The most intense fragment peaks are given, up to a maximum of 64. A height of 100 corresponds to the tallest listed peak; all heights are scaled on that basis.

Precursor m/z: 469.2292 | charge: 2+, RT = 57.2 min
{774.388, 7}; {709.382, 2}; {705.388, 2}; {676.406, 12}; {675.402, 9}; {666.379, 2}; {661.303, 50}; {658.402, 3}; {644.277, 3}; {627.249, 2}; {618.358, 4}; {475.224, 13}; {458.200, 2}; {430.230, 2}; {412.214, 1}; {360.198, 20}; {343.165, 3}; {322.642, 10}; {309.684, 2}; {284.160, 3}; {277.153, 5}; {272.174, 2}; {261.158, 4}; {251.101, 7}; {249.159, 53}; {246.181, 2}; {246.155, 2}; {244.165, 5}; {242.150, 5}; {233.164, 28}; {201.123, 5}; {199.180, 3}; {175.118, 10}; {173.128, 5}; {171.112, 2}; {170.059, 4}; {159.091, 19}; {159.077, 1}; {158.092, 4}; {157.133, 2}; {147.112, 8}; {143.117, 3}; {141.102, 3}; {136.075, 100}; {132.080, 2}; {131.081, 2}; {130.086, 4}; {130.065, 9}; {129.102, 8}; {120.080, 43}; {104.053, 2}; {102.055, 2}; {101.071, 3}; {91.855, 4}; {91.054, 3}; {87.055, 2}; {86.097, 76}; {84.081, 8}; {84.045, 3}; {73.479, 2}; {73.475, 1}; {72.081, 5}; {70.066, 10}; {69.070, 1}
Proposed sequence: YLWDNAR - 0.99
Modified residues: none; Calculated monoisotopic mass: 936.4454 Da; Error: -1.6 ppm; Explained intensity: 60%; Cleavages seen: 6 of 6; From protein: Protein SDS24 (SDS24, P38314); Organism: Saccharomyces cerevisiae; Order not shown by the fragments: none
Annotation:
* 175.118 = y1
* 246.155 = y2
* 360.198 = y3
* 475.224 = y4
* 661.303 = y5
* 774.388 = y6
* 277.153 = b2
* 158.092 = y1-NH3
* 458.200 = y4-NH3
* 644.277 = y5-NH3
* 322.642 = y5-NH3^2+
* 249.159 = a2
* 86.097 = immonium L/I
* 87.055 = immonium N
* 136.075 = immonium Y
* 159.091 = immonium W

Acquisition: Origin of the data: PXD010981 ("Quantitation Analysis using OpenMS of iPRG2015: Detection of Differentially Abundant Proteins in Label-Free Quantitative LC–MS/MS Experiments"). This one is from Saccharomyces cerevisiae. Yeast tryptic digest (200 ng) spiked with six protein digests; reduced, iodoacetamide-alkylated, trypsin digested; 110 min C18 nanoLC gradient on Easy-nLC 1000; Q Exactive DDA top-10 HCD, profile mode. Experimental condition: strain: S288c (ATCC 204508); material: tryptic digest of whole cells with spiked-in protein digests; spike-in mixture: sample 1. Proteins were digested with trypsin. Acquisition details: instrument Q Exactive, fragmentation HCD.